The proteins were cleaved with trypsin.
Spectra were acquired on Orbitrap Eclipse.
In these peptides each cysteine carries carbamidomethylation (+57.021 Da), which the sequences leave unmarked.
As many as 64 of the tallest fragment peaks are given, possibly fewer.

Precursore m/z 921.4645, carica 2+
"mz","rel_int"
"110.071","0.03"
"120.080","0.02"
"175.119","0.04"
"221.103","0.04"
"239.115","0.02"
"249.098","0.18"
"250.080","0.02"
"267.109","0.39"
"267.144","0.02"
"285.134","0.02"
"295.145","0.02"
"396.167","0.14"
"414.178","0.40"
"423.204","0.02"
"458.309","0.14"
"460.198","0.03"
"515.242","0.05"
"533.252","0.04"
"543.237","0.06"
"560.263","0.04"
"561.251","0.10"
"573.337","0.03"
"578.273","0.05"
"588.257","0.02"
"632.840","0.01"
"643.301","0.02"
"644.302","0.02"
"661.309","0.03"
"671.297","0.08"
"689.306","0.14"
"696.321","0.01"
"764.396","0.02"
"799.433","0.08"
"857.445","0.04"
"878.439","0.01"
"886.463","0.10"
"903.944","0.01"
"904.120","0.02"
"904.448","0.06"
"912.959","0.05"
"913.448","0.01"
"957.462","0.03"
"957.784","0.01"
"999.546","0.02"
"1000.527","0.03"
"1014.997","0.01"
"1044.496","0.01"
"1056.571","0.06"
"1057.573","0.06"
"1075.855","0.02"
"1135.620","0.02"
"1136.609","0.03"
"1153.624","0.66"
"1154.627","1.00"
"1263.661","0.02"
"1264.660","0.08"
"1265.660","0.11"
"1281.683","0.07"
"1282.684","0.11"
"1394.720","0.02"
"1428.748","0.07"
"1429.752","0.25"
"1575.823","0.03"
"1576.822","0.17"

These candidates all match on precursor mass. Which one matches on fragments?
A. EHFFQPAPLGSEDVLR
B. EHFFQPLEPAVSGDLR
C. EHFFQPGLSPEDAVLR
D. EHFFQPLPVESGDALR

C = EHFFQPGLSPEDAVLR. The number of matched b and y ions is 10 for A, 10 for B, 15 for C and 10 for D.

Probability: 99%
Ion assignments: [(110.071, "H immonium"), (120.080, "F immonium"), (175.119, "y(1)"), (239.115, "a(2)"), (249.098, "b(2)-H2O"), (267.109, "b(2)"), (285.134, "int(HF)"), (295.145, "int(FF)"), (396.167, "b(3)-H2O"), (414.178, "b(3)"), (423.204, "int(FFQ)"), (458.309, "y(4)"), (533.252, "a(4)"), (543.237, "b(4)-H2O"), (560.263, "int(HFFQ)"), (561.251, "b(4)"), (573.337, "y(5)"), (661.309, "a(5)"), (671.297, "b(5)-H2O"), (689.306, "b(5)"), (799.433, "y(7)"), (886.463, "y(8)"), (912.959, "p-NH3++"), (999.546, "y(9)"), (1056.571, "y(10)"), (1057.573, "y(10) M+1"), (1135.620, "y(11)-H2O"), (1153.624, "y(11)"), (1263.661, "y(12)-H2O"), (1264.660, "y(12)-NH3"), (1265.660, "y(12)-NH3 M+1"), (1281.683, "y(12)"), (1428.748, "y(13)"), (1575.823, "y(14)")]